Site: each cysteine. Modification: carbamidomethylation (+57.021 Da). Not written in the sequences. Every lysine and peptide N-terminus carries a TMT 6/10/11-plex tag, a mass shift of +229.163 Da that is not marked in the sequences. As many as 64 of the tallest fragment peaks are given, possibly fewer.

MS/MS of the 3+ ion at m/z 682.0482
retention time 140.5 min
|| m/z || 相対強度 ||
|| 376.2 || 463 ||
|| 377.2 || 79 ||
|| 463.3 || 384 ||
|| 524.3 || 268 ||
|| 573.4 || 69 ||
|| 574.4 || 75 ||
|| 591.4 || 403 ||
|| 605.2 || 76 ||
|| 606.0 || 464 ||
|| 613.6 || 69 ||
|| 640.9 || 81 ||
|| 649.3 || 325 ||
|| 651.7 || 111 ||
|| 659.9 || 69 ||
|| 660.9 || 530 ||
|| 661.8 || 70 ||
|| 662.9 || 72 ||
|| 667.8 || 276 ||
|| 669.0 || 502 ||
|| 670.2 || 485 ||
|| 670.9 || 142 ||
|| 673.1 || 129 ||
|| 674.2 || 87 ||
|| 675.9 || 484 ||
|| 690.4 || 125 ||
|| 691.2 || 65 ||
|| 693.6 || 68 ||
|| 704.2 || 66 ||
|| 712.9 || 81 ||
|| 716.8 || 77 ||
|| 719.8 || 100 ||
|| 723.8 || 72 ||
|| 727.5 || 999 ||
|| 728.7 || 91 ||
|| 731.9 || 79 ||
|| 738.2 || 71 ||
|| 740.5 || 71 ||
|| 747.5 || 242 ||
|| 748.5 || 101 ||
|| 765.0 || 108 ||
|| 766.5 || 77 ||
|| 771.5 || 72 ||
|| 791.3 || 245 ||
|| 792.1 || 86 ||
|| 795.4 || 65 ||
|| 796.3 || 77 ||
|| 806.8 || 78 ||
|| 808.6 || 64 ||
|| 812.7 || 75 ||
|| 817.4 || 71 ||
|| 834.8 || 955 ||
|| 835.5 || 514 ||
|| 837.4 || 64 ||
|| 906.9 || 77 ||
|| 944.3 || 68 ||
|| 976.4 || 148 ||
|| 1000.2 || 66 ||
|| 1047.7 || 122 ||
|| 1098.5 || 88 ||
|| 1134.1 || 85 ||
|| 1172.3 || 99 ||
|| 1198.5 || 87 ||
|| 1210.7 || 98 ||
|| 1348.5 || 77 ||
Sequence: QFGGMLLAYSGVQSK
Match confidence: 99%
Elemental formula: C87[13C]8H152N20[15N]2O25S; Monoisotopic mass: 2043.1229 Da; Share of listed intensity explained: 56%; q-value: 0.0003; Protein match: Calcium uptake protein 1, mitochondrial (MICU1, Q9BPX6); Position in protein: 326-340; Measured neutral mass: 2043.123 Da
Peak labels: y1 (376.2), y1 M+1 (377.2), y2 (463.3), b8++ (524.3), y3-H2O (573.4), y3-NH3 (574.4), y3 (591.4), b9++ (606.0), b10++ (649.3), b11-H2O++ (669.0), precursor-H2O+++ (675.9), y4 (690.4), y4 M+1 (691.2), b12++ (727.5), y5 (747.5), y5 M+1 (748.5), b13++ (791.3), y6-NH3 (817.4), b14++ (834.8), b8 (1047.7), b9 (1210.7)

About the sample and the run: Sample from Homo sapiens. Protease used: trypsin. Which instrument and fragmentation? Orbitrap Fusion and CID. Fragment m/z values are accurate only to about 0.5.